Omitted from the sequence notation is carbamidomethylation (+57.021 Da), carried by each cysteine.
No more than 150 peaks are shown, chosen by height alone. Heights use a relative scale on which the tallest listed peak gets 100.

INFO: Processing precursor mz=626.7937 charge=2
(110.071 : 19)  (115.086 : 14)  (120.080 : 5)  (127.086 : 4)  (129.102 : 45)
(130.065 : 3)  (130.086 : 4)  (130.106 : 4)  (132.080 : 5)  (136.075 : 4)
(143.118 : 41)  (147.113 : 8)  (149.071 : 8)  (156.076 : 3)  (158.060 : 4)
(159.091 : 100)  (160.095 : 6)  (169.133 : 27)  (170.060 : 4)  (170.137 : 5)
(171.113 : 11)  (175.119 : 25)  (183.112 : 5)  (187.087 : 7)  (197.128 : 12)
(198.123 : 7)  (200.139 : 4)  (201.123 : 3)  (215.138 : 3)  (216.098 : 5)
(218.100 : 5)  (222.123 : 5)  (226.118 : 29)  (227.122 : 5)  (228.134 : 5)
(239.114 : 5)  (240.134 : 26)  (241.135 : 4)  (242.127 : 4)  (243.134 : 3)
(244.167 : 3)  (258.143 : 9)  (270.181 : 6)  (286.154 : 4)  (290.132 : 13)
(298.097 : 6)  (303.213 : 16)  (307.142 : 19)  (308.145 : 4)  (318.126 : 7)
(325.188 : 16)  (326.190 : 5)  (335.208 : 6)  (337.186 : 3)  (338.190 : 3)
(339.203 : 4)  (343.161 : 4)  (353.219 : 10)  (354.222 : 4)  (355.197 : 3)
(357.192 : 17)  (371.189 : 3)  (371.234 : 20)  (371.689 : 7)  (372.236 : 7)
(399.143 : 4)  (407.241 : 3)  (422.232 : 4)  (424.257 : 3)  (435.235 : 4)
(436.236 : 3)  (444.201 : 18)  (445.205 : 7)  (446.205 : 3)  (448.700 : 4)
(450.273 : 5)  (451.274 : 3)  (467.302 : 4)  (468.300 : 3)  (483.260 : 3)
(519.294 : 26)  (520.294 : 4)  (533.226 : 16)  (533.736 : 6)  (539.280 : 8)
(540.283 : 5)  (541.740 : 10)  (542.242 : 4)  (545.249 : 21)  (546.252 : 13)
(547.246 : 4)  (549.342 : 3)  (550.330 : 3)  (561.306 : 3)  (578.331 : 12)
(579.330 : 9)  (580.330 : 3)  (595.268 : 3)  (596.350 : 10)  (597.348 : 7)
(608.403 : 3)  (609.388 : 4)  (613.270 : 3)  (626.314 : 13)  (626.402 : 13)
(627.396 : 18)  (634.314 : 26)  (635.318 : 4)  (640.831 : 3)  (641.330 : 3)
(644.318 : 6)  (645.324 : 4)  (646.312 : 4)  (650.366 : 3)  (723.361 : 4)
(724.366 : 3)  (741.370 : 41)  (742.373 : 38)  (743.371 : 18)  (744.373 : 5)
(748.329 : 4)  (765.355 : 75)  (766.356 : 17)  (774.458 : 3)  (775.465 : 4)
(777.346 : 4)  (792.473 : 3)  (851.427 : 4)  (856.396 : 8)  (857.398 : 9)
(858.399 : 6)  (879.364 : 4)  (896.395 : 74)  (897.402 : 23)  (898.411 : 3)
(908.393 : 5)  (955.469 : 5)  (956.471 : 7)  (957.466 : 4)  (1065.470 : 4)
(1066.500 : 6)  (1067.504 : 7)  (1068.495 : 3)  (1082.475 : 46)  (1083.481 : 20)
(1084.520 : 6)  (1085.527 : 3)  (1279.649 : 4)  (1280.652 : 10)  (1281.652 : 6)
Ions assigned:
W immonium	159.09
y6	765.36
y7	896.40
y8	1082.48
a2	143.12
y5	634.31
int EK-18	240.13
y1	175.12
y7 isotope	897.40
y8 isotope	1083.48
y6 isotope	766.36
b3	357.19
y2	303.21
y8-17(2+)	533.23
int WM-28	290.13
b2	171.11
y8(2+)	541.74
int EK	258.14
int WM	318.13
W immonium isotope	160.10
int EK-18 isotope	241.14
y6-17	748.33
y7(2+)	448.70
y7-17	879.36
y5 isotope	635.32
y8(2+) isotope	542.24
int VW	286.15
y7 2nd isotope	898.41
Proposed peptide: AVWMMDSEKR (confidence 99%)
PTMs: none; Molecular formula: C53H85N15O16S2; Bond coverage: 6 of 9; Protein: E3 ubiquitin-protein ligase NEDD4 (Nedd4, P46935); Organism: Mus musculus

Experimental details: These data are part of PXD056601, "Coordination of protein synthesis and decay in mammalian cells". The sample was obtained from Mus musculus. Digested with trypsin. Peptides were fragmented with HCD and the spectra were recorded on Orbitrap Exploris 480.